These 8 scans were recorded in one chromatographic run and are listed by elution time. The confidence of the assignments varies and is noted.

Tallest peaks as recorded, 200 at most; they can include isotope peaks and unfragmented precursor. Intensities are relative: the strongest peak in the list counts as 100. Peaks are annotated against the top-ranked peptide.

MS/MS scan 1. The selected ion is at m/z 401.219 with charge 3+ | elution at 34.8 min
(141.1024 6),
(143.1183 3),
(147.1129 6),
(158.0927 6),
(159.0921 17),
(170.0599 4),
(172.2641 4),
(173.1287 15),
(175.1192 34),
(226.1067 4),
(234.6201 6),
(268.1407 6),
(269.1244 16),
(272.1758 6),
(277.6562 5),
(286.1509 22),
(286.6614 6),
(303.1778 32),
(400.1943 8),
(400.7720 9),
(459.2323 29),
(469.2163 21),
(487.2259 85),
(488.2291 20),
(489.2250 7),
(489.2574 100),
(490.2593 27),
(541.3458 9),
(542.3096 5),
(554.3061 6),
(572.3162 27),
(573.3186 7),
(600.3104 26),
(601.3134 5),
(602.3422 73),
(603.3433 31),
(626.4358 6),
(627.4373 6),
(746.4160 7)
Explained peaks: y1-17 158.0927; imm. W 159.0921; y1 175.1192; b2-18 268.1407; b2-17 269.1244; b2 286.1509; y2 303.1778; a4 459.2323; b4-18 469.2163; b4 487.2259; b4+i 488.2291; y3 489.2574; y3+i 490.2593; a5 572.3162; a5+i 573.3186; b5 600.3104; b5+i 601.3134; y4 602.3422; y4+i 603.3433
Suggested sequence: ERNSILWQR, probability 99%
Theoretical neutral mass: 1200.6364 Da
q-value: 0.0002

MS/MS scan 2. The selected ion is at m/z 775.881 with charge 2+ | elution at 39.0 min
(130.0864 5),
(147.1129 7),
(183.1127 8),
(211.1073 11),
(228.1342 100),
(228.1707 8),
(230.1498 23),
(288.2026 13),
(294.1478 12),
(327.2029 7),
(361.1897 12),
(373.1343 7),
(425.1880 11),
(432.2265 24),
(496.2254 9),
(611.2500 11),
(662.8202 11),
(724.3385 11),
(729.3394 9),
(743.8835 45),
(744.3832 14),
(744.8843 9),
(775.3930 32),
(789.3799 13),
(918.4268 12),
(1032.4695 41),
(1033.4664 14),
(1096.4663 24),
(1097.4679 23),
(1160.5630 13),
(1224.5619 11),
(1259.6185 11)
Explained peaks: y1-17 130.0864; y1 147.1129; b2-17 211.1073; b2 228.1342; int(VK) 228.1707; y2-64 230.1498; y2 294.1478; b3 327.2029; y3-64 361.1897; int(NEE) 373.1343; y3 425.1880; y4-64 432.2265; y4 496.2254; y5 611.2500; y6 724.3385; precursor-64(2+) 743.8835; precursor-64(2+)+i 744.3832; precursor-64(2+)+2i 744.8843; y7-64 789.3799; y8-64 918.4268; y9-64 1032.4695; y9-64+i 1033.4664; y9 1096.4663; y9+i 1097.4679; y10-64 1160.5630; y10 1224.5619
Suggested sequence: LNVKNEELDAMM(+15.99)K, probability 95% / LNVKNEELDAM(+15.99)MK, probability 5%
Too few site-determining ions to place the modification firmly.
Theoretical neutral mass: 1549.7480 Da
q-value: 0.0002

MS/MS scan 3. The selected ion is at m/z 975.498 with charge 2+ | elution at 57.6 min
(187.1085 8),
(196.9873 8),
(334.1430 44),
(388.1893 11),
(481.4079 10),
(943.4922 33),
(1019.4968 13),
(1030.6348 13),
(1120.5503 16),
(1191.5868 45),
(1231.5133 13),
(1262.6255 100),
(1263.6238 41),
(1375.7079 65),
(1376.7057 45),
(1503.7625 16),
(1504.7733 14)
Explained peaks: b2 187.1085; b3 334.1430; precursor-64(2+) 943.4922; y8 1019.4968; y9 1120.5503; y10 1191.5868; y11 1262.6255; y11+i 1263.6238; y12 1375.7079; y12+i 1376.7057; y13 1503.7625; y13+i 1504.7733
Suggested sequence: SVM(+15.99)LQIAATELEKEESR, probability 99%
Theoretical neutral mass: 1948.9776 Da
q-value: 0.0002

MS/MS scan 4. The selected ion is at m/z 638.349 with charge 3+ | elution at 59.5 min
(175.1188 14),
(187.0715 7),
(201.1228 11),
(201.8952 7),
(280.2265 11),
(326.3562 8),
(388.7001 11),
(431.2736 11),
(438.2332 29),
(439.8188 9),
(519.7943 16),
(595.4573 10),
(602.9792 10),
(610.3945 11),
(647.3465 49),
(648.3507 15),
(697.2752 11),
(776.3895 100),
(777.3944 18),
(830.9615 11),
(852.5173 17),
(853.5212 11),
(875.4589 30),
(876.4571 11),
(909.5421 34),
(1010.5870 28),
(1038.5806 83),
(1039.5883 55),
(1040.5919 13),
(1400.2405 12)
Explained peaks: y1 175.1188; b8(2+) 388.7001; b9(2+) 438.2332; y10(2+) 519.7943; b8 776.3895; b8+i 777.3944; b9 875.4589; b9+i 876.4571; y10 1038.5806; y10+i 1039.5883; y10+2i 1040.5919
Suggested sequence: GSSGLFRAVSAFGVVGFVR, probability 60%

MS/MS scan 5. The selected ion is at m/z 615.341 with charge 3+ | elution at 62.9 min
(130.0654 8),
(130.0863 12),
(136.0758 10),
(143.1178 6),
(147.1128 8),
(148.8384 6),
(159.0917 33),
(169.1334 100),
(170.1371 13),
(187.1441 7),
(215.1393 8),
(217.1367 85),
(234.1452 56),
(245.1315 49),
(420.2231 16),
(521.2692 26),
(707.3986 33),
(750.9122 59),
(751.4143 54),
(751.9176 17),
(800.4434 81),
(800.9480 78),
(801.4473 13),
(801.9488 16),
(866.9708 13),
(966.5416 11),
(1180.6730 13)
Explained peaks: y1-17 130.0863; y1 147.1128; imm. W 159.0917; int(IT-28) 187.1441; int(IT) 215.1393; a2 217.1367; y2 234.1452; b2 245.1315; y3 420.2231; y4 521.2692; y13(2+) 707.3986; y14(2+) 750.9122; y14(2+)+i 751.4143; y14(2+)+2i 751.9176; y15(2+) 800.4434; y15(2+)+i 800.9480; y15(2+)+2i 801.4473; y15(2+)+3i 801.9488
Suggested sequence: LMVSVSGRPSPVITWSK, probability 90%
Theoretical neutral mass: 1843.0026 Da
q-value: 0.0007

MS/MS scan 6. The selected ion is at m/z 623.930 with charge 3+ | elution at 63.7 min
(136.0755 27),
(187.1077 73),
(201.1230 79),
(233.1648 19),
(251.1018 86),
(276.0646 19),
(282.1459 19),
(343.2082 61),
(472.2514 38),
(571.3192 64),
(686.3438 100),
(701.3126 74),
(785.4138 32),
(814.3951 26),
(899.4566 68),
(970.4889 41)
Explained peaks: a2 187.1077; int(C(+57.02)D) 276.0646; y3 343.2082; y4 472.2514; y5 571.3192; y6 686.3438; y7 785.4138; y8 899.4566
Suggested sequence: DVC(+57.02)DSC(+57.02)SFNVDVEAPR, probability 90%
Theoretical neutral mass: 1868.7669 Da
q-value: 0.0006

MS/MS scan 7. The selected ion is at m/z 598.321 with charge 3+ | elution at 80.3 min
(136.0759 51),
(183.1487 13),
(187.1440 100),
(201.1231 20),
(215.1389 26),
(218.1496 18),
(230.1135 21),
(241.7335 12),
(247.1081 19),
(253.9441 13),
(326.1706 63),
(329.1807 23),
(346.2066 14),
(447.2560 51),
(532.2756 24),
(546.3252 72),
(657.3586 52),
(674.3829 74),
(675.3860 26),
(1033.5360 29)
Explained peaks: imm. Y 136.0759; a2 187.1440; y2-17 201.1231; b2 215.1389; y2 218.1496; int(TQ) 230.1135; int(PLD) 326.1706; y3-17 329.1807; y3 346.2066; y4 447.2560; b5-18 532.2756; y5 546.3252; y6-17 657.3586; y6 674.3829; y6+i 675.3860; y9 1033.5360
Suggested sequence: TIYTAPLDMIQVTQAK, probability 90%
Theoretical neutral mass: 1791.9441 Da
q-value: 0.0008

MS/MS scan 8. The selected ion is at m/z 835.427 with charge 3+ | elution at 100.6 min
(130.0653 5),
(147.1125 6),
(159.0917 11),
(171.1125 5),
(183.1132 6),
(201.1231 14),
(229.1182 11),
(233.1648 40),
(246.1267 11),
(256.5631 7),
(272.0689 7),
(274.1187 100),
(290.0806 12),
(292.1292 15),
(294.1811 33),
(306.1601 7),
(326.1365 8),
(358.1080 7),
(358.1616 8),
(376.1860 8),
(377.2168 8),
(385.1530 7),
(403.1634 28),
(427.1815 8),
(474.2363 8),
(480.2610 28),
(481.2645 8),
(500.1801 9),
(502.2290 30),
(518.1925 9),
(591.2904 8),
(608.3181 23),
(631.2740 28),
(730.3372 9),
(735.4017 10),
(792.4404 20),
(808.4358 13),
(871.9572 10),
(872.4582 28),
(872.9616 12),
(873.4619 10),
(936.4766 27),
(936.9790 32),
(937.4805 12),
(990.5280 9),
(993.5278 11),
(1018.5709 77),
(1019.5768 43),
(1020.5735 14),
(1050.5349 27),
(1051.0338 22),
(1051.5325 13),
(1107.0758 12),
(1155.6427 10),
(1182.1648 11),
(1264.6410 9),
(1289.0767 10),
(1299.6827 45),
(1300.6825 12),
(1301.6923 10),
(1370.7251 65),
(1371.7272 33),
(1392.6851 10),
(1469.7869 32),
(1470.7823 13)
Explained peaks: y1 147.1125; imm. W 159.0917; int(VA) 171.1125; int(IS-18) 183.1132; int(IS) 201.1231; int(ID) 229.1182; int(EC(+57.02)-18) 272.0689; b3-18 274.1187; int(EC(+57.02)) 290.0806; b3 292.1292; y2 294.1811; int(DLE) 358.1616; int(FID) 376.1860; int(LEC(+57.02)-18) 385.1530; int(LEC(+57.02)) 403.1634; y3 480.2610; y3+i 481.2645; b5-18 502.2290; int(DLEC(+57.02)) 518.1925; y4-17 591.2904; y4 608.3181; y13(2+) 735.4017; y6 808.4358; y15(2+) 871.9572; y16(2+) 936.4766; y16(2+)+i 936.9790; y16(2+)+2i 937.4805; y8 1018.5709; y8+i 1019.5768; y8+2i 1020.5735; y18(2+) 1050.5349; y18(2+)+i 1051.0338; y18(2+)+2i 1051.5325; y19(2+) 1107.0758; y9 1155.6427; y11 1299.6827; y11+i 1300.6825; y11+2i 1301.6923; y12 1370.7251; y12+i 1371.7272; y13 1469.7869; y13+i 1470.7823
Suggested sequence: GSFIDLEC(+57.02)IVAGSHPISIQWFK, probability 99%
Theoretical neutral mass: 2503.2570 Da
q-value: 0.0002

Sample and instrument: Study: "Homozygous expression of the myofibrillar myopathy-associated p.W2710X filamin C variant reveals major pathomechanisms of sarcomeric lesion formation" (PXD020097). This one is from Mus musculus. Experimental condition: material: soleus muscle fiber sarcoplasm, laser-microdissected; extract: tryptic digest. The protein sample was treated with trypsin for digestion. These spectra were measured on Q Exactive.